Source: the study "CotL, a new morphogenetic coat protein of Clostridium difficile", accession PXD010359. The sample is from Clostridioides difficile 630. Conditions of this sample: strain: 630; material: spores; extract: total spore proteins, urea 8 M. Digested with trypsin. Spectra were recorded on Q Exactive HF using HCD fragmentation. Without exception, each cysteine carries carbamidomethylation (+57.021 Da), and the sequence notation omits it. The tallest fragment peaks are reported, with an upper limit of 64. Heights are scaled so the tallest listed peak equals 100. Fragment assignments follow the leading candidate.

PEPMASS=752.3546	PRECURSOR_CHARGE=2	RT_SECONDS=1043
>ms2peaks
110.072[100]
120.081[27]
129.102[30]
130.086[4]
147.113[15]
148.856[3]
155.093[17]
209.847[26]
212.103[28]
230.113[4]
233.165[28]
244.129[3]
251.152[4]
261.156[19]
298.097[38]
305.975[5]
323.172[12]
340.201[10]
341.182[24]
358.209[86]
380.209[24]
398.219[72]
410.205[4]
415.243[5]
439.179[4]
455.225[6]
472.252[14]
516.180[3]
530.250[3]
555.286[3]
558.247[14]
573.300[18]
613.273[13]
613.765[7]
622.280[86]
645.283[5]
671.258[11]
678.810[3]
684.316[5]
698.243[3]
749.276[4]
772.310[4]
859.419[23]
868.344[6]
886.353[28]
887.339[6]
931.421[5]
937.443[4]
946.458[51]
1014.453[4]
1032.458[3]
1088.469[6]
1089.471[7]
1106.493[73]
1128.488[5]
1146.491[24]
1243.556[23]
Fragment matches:
147.113,y1 +K
358.209,y3 +PN
472.252,y4 +N
573.300,y5 +T
859.419,y8 +GTQ
946.458,y9 +S
1106.493,y10 +C
261.156,b2 +FI
398.219,b3 +H
558.247,b4 +C
645.283,b5 +S
931.421,b8 +GTQ
1032.458,b9 +T
1146.491,b10 +N
1243.556,b11 +P
622.280,b11++
129.102,y1-H2O
130.086,y1-NH3
244.129,y2-NH3
340.201,y3-H2O
341.182,y3-NH3
455.225,y4-NH3
555.286,y5-H2O
1088.469,y10-H2O
1089.471,y10-NH3
380.209,b3-H2O
1014.453,b9-H2O
1128.488,b10-H2O
613.273,b11-H2O++
613.765,b11-NH3++
233.165,a2
212.103,internal NP
230.113,internal TQ
251.152,internal IH
298.097,internal HC
110.072,imm. H
120.081,imm. F
ID: FIHCSGTQTNPNK (confidence 0.99)
PTMs: only the fixed ones
Formula: C63H98N20O21S
Calculated mass: 1502.6936 Da
Intensity explained: 85%
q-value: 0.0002
Source protein: SH3-domain protein (CD630_11350, Q18AZ7)
Position in protein: 397-409
Neutral mass: 1502.695 Da
Order not fixed by the main ion series: F1-I2, G6-Q8